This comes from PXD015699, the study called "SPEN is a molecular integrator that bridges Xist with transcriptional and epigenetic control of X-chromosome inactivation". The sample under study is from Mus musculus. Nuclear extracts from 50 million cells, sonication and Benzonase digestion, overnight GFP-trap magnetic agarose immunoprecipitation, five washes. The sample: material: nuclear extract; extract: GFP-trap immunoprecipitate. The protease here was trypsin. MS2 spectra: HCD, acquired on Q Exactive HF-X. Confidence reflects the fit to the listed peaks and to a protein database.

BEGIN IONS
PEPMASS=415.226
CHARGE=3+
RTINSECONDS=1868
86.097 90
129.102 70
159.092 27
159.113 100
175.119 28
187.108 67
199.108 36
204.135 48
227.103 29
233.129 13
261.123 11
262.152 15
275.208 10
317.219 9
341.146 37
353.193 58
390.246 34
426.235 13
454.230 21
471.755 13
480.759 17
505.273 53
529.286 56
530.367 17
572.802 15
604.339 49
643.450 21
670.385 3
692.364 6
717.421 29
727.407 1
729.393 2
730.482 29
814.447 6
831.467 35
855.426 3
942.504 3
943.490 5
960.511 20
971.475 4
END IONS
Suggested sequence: VSPENLVDKSR (0.99)
Calculated monoisotopic mass: 1242.6568 Da; Explained intensity: 74%; Cleavages seen: 10 of 10; From protein: Nuclear receptor corepressor 1 (Ncor1, Q60974); Location: 2133-2143; Species: Mus musculus; Measured neutral mass: 1242.656 Da
What each peak is:
  175.119 y1
  262.152 y2
  390.246 y3
  505.273 y4
  604.339 y5
  717.421 y6
  831.467 y7
  960.511 y8
  480.759 y8²⁺
  529.286 y9²⁺
  353.193 y9³⁺
  572.802 y10²⁺
  187.108 b2
  814.447 y7-NH3
  942.504 y8-H2O
  943.490 y8-NH3
  471.755 y8-H2O²⁺
  159.113 a2
  199.108 int. PE-CO
  227.103 int. PE
  341.146 int. PEN
  454.230 int. PENL
  86.097 imm. L/I